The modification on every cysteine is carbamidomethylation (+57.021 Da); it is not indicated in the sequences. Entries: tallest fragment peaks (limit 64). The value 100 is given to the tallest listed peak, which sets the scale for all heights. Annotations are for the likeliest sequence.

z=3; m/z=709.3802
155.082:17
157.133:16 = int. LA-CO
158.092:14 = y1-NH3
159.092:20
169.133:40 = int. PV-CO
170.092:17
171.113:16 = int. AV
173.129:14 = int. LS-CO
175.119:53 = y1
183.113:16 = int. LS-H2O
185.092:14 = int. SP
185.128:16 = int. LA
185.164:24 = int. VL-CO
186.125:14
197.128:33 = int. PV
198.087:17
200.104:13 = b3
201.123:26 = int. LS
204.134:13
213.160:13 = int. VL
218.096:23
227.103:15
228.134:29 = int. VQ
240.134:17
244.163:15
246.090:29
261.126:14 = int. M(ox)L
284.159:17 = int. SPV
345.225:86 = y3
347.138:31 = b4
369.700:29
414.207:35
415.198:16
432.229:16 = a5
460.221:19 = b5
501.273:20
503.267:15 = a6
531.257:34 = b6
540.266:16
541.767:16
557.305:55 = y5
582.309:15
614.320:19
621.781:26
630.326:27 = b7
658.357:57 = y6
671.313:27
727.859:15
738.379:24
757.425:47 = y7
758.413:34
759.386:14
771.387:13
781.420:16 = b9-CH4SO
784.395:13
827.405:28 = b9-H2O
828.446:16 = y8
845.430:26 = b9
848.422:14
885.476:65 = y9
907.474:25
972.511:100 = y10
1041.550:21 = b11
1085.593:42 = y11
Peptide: AGAM(ox)LAVQSPVLSGAVTPDGIR, probability 99%
Modifications: oxidation on M4
Formula: C91H156N26O30S
Monoisotopic mass: 2125.1201 Da
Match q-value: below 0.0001
From protein: NAD binding site:FAD dependent oxidoreductase (Rmet_1140, Q1LPA0)
Organism: Cupriavidus metallidurans
Neutral mass: 2125.119 Da

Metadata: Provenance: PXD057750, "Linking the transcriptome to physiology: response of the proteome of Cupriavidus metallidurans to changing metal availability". The biological source of the sample is Cupriavidus metallidurans CH34. The sample: medium: Tris-buffered mineral salt medium with sodium gluconate. Protease: trypsin. MS/MS on Orbitrap Exploris 480, fragmentation by HCD.